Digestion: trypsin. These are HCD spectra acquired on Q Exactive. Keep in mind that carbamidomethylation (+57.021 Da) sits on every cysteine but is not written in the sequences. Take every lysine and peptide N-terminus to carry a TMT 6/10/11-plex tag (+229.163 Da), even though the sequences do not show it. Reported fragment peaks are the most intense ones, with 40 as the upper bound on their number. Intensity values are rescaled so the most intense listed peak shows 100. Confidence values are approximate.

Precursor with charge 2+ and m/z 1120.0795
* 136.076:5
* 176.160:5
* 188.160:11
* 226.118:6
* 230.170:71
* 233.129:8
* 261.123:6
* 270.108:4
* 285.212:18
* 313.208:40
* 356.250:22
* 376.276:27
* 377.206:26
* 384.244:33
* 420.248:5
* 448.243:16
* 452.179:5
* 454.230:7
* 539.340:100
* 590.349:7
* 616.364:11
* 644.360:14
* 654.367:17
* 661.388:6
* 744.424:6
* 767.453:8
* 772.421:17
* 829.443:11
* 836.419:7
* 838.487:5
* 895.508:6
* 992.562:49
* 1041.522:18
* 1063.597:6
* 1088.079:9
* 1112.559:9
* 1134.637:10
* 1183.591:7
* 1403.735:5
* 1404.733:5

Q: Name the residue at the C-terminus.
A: K, that is, lysine.

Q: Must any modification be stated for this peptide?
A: Yes, the following: oxidation on M1.

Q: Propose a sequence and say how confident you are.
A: M(+15.99)APYQGPDAAPGALDYK (confidence 99%)

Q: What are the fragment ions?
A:
imm(Y) 136.08
internal-APG 226.12
whole tag 230.17
internal-PY-28 233.13
internal-PY 261.12
internal-GPD 270.11
y_1 376.28
b_1 377.21
b_2-64 384.24
a_2 420.25
b_2 448.24
internal-PGALD 454.23
y_2 539.34
b_4-64 644.36
y_3 654.37
y_4 767.45
b_5-64 772.42
b_6-64 829.44
b_5 836.42
y_5 838.49
y_6 895.51
y_7 992.56
b_8-64 1041.52
y_8 1063.60
precursor-64^2+ 1088.08
b_9-64 1112.56
y_9 1134.64
b_10-64 1183.59
y_12 1403.74
y_12 isotope 1404.73

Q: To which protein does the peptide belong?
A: Alpha-actinin-4 (Actn4, P57780), residues 884 to 900.

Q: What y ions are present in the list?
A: y1, y2, y3, y4, y5, y6, y7, y8, y9 and y12.